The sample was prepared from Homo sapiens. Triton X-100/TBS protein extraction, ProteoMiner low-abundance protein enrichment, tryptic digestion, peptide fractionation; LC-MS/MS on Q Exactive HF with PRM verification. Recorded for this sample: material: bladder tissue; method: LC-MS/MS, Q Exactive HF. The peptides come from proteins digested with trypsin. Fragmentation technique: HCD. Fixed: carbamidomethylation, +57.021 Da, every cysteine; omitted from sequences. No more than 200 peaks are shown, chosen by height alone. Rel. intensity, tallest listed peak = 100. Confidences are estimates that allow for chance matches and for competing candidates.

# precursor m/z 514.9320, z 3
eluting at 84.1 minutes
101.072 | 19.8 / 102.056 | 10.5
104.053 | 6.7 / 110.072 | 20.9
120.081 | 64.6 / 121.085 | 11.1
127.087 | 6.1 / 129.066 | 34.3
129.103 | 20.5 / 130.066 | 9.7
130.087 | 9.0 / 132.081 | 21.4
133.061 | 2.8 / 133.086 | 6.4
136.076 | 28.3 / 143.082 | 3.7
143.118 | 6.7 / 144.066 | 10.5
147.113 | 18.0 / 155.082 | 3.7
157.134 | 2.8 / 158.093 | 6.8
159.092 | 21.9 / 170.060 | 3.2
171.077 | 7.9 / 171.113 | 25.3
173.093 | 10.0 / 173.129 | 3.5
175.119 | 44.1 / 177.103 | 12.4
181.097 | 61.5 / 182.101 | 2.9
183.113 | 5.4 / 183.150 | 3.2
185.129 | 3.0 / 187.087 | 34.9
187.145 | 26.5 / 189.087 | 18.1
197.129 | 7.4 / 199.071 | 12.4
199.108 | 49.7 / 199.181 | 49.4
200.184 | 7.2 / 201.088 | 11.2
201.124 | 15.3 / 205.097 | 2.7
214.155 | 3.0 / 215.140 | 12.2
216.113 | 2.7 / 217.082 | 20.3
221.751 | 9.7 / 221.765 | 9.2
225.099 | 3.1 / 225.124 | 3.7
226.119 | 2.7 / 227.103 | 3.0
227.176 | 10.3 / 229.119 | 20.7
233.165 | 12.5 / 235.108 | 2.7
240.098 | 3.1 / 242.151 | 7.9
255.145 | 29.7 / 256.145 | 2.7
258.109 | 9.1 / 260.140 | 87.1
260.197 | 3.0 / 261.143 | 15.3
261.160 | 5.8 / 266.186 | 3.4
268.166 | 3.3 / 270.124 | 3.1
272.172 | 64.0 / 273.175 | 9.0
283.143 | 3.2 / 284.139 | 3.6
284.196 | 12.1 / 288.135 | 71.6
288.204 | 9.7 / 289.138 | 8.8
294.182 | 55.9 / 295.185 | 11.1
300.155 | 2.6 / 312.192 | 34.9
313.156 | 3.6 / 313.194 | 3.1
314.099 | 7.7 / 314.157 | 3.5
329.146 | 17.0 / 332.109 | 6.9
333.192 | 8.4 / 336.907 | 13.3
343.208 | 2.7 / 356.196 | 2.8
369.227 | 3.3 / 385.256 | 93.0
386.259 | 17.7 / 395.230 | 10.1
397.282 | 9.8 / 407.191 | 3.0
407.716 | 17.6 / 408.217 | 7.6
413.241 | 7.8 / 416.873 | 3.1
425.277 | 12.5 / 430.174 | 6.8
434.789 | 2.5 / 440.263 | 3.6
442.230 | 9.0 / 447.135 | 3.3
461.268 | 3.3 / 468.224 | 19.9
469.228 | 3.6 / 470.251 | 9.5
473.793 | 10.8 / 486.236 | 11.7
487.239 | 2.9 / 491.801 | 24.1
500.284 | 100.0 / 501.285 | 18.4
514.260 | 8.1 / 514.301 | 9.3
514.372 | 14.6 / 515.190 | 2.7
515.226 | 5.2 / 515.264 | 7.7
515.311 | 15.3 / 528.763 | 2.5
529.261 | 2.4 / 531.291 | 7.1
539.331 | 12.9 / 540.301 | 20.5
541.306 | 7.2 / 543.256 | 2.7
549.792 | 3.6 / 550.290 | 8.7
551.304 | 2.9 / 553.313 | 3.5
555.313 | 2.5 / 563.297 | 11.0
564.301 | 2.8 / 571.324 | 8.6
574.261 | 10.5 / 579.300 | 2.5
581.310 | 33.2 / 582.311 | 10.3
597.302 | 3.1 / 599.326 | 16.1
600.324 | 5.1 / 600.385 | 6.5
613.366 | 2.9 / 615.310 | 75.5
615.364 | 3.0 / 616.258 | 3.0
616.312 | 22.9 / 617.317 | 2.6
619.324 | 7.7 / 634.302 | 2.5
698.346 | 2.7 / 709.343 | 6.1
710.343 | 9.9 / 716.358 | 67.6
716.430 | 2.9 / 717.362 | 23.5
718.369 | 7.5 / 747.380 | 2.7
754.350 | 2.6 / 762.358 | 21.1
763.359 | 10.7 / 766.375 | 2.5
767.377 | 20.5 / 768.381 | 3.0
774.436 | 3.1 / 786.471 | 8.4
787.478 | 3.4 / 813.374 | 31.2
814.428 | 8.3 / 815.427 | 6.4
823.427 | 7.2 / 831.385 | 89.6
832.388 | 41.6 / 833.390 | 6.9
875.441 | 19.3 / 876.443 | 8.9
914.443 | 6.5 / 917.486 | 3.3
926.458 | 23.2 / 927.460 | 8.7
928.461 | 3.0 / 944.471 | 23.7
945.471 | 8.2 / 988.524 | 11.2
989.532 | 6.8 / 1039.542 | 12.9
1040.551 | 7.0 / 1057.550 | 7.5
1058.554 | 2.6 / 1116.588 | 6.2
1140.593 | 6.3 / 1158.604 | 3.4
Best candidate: TWPTIIDTDDLPR (very high, 99%)
Modifications: none | Calculated monoisotopic mass: 1541.7726 Da | Explained intensity: 62% | Backbone bonds with an ion: 11 of 12 | Order taken from the database: T1-W2
Assigned peaks: 175.12 [y1 +R], 272.17 [y2 +P], 385.26 [y3 +L], 500.28 [y4 +D], 615.31 [y5 +D], 716.36 [y6 +T], 831.39 [y7 +D], 944.47 [y8 +I], 1057.55 [y9 +I], 1158.60 [y10 +T], 288.14 [b2 +TW], 486.24 [b4 +PT], 599.33 [b5 +I], 158.09 [y1-17], 255.15 [y2-17], 597.30 [y5-18], 698.35 [y6-18], 813.37 [y7-18], 407.19 [y7-18^2], 926.46 [y8-18], 1039.54 [y9-18], 1140.59 [y10-18], 619.32 [y11-18^2], 270.12 [b2-18], 468.22 [b4-18], 581.31 [b5-18], 260.14 [a2], 571.32 [a5], 171.11 [internal-PT-28], 181.10 [internal-PT-18], 187.15 [internal-TI-28], 189.09 [internal-DT-28], 197.13 [internal-TI-18], 199.07 [internal-DT-18], 199.11 [internal-PT], 199.18 [internal-II-28], 201.12 [internal-ID-28], 215.14 [internal-TI], 217.08 [internal-DT], 227.18 [internal-II], 229.12 [internal-ID], 256.15 [internal-WP-28], 284.14 [internal-WP], 294.18 [internal-PTI-18], 312.19 [internal-PTI], 314.10 [internal-DTD-18], 332.11 [internal-DTD], 425.28 [internal-PTII], 447.14 [internal-DTDD], 540.30 [internal-PTIID], 159.09 [imm W], 182.10 [internal-PT-18+i], 200.18 [internal-II-28+i], 261.14 [a2+i], 273.18 [y2+i], 289.14 [b2+i], 295.19 [internal-PTI-18+i], 313.19 [internal-PTI+i], 386.26 [y3+i], 469.23 [b4-18+i], 487.24 [b4+i], 501.29 [y4+i], 541.31 [internal-PTIID+i], 582.31 [b5-18+i], 600.32 [b5+i], 616.31 [y5+i], 617.32 [y5+2i], 717.36 [y6+i], 718.37 [y6+2i], 832.39 [y7+i], 833.39 [y7+2i], 927.46 [y8-18+i], 928.46 [y8-18+2i], 945.47 [y8+i], 1040.55 [y9-18+i], 1058.55 [y9+i]